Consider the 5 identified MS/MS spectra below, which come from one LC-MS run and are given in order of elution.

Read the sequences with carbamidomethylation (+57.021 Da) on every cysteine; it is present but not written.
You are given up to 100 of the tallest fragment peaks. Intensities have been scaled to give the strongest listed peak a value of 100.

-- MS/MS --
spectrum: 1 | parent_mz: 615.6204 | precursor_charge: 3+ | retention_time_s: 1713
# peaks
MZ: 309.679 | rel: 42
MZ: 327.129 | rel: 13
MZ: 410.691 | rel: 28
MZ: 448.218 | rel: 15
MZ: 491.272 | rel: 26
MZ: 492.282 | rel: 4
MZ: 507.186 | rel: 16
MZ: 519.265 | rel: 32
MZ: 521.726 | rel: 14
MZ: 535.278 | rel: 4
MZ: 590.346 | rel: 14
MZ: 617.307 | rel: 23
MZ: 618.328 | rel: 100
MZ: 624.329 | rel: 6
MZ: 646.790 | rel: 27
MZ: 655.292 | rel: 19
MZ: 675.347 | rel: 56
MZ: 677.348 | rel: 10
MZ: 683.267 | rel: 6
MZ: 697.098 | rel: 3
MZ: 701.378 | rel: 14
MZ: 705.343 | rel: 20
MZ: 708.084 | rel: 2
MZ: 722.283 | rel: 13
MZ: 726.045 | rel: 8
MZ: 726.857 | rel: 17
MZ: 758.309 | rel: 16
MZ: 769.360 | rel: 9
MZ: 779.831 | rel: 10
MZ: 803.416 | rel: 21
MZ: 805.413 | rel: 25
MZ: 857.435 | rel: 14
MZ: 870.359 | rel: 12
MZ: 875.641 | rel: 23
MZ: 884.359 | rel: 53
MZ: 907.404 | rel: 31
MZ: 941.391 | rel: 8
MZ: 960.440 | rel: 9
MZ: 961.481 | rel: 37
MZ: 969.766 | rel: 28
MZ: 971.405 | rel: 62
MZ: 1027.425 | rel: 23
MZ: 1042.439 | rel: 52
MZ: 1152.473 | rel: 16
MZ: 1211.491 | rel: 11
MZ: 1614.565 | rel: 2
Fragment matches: y5 = 535.28, y7 +M(ox)S = 769.36, y8 +D = 884.36, y9 +S = 971.41, y10 +A = 1042.44, y10^2+ = 521.73, b4 = 448.22, b5 +A = 519.27, b6 +V = 618.33, b7 +G = 675.35, b8 +Q = 803.42, b10 +AS = 961.48, y9-CH4SO = 907.40, y11-H2O = 1152.47, y13-NH3^2+ = 655.29, b9-NH3 = 857.44, b13-H2O^2+ = 646.79, a5 = 491.27
Proposed peptide: RGAYAVGQASDM(ox)SSFGPK
Certainty: highly likely
Elemental formula: C78H121N23O27S; Mass error: -7.0 ppm

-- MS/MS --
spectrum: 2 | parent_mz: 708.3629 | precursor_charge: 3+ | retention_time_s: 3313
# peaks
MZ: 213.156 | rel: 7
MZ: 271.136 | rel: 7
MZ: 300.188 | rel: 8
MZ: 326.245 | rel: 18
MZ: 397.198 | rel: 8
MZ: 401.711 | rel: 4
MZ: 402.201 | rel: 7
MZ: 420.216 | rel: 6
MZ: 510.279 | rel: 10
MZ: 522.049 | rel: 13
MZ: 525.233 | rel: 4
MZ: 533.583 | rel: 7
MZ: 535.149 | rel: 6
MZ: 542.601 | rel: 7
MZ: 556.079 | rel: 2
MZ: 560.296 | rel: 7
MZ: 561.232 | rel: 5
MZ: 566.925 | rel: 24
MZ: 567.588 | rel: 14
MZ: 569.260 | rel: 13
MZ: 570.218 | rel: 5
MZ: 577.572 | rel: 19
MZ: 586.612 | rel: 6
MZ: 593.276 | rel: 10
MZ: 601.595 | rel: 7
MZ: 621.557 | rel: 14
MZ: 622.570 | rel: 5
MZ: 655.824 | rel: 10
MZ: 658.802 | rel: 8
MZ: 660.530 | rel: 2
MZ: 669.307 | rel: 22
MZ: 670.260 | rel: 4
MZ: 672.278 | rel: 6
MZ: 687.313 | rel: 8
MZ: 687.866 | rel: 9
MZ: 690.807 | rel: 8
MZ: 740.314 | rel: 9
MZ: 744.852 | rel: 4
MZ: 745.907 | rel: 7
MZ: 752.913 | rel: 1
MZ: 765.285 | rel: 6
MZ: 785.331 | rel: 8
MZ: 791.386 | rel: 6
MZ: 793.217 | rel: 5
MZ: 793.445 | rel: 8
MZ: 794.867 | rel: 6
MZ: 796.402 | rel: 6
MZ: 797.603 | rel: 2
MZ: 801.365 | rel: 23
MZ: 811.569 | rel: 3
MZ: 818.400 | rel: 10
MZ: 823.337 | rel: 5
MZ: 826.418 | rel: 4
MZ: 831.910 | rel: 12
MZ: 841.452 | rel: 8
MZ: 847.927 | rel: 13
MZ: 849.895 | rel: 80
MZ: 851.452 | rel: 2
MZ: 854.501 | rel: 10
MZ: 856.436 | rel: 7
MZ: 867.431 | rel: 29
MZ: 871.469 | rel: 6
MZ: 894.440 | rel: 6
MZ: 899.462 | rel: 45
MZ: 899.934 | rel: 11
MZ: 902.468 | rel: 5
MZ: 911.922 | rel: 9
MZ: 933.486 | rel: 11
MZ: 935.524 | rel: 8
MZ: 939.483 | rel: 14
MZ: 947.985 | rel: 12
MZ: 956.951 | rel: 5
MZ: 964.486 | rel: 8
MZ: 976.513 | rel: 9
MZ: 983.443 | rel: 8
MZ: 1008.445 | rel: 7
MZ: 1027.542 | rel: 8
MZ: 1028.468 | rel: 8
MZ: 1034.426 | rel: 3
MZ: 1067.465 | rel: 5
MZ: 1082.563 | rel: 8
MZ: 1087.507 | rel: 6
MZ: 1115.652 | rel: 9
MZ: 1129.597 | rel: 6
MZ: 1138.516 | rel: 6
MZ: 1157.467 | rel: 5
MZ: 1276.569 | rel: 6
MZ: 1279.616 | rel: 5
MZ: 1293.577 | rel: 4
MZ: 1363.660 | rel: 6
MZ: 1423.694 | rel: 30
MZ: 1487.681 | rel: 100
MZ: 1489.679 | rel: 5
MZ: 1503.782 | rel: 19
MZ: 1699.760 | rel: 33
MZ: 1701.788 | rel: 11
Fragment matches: y6^2+ = 401.71, y7 +P = 899.46, y10 +M(ox)ET = 1276.57, y12 +PN = 1487.68, y13^2+ +N = 801.37, y14^2+ +P = 849.90, b2 +IV = 213.16, b3 +I = 326.25, y11-NH3^2+ = 687.31, b9-H2O = 976.51
Proposed peptide: IVIVPNPNM(ox)ETPHYEVVR
Certainty: highly likely
Elemental formula: C95H151N25O28S; Mass error: -10.0 ppm

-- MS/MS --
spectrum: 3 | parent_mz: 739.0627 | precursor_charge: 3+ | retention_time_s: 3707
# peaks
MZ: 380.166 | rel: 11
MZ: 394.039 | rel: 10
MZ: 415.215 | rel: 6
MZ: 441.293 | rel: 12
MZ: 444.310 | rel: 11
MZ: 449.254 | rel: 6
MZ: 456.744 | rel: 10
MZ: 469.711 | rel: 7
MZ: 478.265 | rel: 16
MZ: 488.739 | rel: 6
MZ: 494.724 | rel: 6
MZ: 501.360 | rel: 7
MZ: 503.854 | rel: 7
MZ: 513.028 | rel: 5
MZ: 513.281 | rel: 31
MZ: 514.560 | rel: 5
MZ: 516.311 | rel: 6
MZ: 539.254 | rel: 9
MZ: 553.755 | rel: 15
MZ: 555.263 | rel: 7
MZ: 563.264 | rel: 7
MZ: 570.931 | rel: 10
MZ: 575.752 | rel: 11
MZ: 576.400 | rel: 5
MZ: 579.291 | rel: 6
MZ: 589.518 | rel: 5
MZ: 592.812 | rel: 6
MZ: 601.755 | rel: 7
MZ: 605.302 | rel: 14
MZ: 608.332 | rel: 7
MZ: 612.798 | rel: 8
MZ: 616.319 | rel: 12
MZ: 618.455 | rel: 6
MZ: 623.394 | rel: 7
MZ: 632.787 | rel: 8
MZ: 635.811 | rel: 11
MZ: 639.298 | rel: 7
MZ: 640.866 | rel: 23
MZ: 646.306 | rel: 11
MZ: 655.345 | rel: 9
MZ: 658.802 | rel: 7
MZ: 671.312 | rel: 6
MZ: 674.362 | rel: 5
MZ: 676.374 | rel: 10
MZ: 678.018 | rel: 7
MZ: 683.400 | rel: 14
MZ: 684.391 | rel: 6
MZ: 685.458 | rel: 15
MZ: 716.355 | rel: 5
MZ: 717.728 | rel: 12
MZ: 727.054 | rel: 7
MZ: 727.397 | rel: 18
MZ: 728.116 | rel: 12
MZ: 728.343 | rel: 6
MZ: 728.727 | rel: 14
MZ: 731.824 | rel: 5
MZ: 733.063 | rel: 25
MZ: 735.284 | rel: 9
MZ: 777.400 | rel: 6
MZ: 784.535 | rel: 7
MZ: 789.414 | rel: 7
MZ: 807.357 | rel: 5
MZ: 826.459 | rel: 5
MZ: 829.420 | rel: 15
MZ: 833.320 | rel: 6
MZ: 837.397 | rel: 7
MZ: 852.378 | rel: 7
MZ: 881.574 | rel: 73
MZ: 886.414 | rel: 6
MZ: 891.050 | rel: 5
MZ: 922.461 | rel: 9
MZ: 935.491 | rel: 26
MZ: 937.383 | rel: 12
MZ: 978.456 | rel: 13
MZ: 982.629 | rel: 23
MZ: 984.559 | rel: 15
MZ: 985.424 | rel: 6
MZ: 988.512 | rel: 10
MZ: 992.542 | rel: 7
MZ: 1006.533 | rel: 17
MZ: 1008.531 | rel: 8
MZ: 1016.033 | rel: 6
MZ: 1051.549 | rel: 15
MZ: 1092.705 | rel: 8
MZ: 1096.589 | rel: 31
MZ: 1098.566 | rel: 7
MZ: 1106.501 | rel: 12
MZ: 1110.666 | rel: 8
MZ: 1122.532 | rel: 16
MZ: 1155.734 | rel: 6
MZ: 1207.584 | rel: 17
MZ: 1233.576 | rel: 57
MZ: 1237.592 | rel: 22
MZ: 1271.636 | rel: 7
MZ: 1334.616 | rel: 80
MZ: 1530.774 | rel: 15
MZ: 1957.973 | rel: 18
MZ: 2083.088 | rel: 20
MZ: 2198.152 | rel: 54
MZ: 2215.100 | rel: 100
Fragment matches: y4 = 444.31, y7 +GAL = 685.46, y8 +V = 784.54, y9 +P = 881.57, y9^2+ = 441.29, y10 +T = 982.63, y11 +Q = 1110.67, y18^2+ = 1016.03, y19^2+ +A = 1051.55, b7 = 829.42, b7^2+ = 415.22, b8^2+ +M(ox) = 488.74, b10 +EQ = 1233.58, b11 +T = 1334.62, b11-H2O^2+ = 658.80, parent-CH4SO^3+ = 717.73, parent-H2O^3+ = 733.06
Proposed peptide: LANQRVM(ox)M(ox)EQTPVGALALLK
Certainty: almost certain
Elemental formula: C95H167N27O29S2; Mass error: -9.1 ppm

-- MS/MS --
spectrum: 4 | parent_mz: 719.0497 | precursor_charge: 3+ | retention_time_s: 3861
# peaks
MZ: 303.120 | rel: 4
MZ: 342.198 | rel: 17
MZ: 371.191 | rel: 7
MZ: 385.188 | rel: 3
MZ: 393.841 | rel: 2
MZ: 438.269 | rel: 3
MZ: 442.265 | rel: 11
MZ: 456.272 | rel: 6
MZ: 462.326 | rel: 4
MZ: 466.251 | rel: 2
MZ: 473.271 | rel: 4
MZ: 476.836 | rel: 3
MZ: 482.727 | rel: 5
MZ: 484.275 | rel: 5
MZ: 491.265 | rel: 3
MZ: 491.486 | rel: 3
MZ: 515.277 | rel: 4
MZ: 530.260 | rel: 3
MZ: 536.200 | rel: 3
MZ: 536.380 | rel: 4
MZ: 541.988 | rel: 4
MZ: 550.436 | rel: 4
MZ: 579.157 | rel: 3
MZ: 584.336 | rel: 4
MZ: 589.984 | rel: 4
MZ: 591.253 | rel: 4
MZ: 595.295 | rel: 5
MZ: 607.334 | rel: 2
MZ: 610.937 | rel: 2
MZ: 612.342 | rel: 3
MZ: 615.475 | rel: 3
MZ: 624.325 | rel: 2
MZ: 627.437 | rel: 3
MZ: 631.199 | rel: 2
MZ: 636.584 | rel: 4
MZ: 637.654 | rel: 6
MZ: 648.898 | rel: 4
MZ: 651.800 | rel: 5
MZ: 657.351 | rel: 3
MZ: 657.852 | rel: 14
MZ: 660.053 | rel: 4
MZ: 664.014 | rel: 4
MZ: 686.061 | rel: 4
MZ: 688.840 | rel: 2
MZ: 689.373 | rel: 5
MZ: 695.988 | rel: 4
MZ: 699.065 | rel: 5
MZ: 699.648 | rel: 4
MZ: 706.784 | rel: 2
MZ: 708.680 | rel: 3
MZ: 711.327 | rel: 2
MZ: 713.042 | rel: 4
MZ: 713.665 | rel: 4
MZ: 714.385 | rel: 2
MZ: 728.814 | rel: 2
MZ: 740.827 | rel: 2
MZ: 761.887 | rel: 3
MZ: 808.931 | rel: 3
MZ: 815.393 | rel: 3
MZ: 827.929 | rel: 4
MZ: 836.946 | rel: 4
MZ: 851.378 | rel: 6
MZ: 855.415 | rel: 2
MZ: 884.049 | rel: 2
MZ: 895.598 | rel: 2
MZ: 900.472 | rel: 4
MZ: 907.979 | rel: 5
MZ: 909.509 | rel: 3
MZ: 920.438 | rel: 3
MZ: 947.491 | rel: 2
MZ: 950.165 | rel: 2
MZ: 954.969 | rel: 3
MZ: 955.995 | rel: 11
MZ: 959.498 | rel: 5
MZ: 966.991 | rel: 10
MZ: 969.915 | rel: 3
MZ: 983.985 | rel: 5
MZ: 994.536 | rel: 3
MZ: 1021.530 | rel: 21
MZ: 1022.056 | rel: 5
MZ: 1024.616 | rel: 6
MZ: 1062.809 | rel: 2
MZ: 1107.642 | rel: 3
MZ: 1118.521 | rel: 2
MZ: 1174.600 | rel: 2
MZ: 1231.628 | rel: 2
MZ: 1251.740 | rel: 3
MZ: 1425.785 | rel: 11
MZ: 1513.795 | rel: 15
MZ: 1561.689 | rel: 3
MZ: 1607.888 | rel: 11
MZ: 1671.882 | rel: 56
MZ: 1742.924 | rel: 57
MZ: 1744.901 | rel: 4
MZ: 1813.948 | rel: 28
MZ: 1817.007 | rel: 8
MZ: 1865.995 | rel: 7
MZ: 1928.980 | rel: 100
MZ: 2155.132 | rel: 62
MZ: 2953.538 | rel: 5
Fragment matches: y4 = 442.27, y8 = 959.50, y11^2+ +PTR = 657.35, y13 +SI = 1513.80, y15 +GT = 1671.88, y16 +A = 1742.92, y17 +A = 1813.95, y18 +D = 1928.98, y19^2+ +L = 1021.53, b3 +LLD = 342.20, b5 +AA = 484.28, y15-CH4SO = 1607.89, y15-NH3^2+ = 827.93, y18-H2O^2+ = 956.00, b7-H2O = 624.33, parent-H2O^3+ = 713.04, internal LDAA = 371.19
Proposed peptide: LLDAAGTSIPTRM(ox)WIAPPTK
Certainty: highly likely
Elemental formula: C97H159N25O28S; Mass error: -10.9 ppm

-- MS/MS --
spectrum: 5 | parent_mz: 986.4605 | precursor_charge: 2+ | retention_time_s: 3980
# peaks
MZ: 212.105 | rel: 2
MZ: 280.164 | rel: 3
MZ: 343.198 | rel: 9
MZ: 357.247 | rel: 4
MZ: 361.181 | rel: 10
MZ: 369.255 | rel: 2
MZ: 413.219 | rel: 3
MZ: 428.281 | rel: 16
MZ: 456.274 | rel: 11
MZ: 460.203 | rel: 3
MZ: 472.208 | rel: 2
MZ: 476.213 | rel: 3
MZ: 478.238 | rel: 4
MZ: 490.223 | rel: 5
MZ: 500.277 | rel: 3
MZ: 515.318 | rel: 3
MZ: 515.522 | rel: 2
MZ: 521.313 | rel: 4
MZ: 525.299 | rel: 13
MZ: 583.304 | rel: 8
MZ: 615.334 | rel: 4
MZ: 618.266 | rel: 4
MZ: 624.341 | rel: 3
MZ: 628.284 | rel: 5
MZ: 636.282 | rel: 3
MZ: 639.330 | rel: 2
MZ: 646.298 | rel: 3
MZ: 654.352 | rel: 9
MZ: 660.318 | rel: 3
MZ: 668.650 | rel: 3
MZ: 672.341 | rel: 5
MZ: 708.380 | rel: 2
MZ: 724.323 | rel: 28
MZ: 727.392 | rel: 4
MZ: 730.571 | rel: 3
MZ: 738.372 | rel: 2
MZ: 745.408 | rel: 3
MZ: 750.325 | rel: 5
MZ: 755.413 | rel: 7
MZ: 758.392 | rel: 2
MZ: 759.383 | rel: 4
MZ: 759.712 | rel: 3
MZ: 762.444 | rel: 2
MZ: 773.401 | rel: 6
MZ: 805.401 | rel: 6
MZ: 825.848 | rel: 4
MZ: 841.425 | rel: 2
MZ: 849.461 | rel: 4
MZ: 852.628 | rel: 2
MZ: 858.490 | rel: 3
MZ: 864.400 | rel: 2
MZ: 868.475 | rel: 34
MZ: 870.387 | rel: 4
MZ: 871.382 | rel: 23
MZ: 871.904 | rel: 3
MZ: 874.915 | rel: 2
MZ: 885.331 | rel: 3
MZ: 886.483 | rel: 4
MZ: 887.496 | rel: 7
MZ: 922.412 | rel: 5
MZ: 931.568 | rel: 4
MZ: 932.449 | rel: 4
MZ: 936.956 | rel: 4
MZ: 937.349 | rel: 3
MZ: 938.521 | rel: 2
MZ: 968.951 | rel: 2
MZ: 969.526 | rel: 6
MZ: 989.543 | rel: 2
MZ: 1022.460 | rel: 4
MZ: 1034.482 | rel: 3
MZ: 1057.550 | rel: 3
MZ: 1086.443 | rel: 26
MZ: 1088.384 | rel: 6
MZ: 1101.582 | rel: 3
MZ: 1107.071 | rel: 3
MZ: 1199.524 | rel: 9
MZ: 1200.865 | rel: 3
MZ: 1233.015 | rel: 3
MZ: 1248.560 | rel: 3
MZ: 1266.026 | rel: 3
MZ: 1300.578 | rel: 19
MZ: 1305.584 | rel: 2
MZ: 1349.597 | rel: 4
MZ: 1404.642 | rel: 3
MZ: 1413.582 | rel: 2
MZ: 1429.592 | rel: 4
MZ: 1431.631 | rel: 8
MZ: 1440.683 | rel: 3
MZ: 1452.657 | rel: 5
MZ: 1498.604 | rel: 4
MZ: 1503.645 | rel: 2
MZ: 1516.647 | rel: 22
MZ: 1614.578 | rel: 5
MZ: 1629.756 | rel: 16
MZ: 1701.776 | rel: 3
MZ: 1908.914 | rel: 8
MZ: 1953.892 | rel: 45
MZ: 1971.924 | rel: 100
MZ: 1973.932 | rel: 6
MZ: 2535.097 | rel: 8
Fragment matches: y3 +DAR = 361.18, y4 +E = 490.22, y6 +SF = 724.32, y9 +TNM(ox) = 1086.44, y10 +I = 1199.52, y11 +T = 1300.58, y13 +SE = 1516.65, y14 +L = 1629.76, y15^2+ +I = 871.90, b4 = 343.20, b5 +L = 456.27, b8 +SET = 773.40, b9 +I = 886.48, b11 +TN = 1101.58, y4-H2O = 472.21, y13-CH4SO = 1452.66, y13-NH3^2+ = 750.33, b3-H2O = 212.11, b6-H2O = 525.30, b7-H2O = 654.35, b9-H2O = 868.48, b10-H2O = 969.53, a5 = 428.28, a8 = 745.41, a9 = 858.49, parent = 1971.92, internal ITNM(ox) = 476.21
Proposed peptide: AASILSETITNM(ox)SFEDAR
Certainty: almost certain
Elemental formula: C82H134N22O32S; Mass error: -9.7 ppm

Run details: The proteins were cleaved with trypsin. Instrument: timsTOF Pro.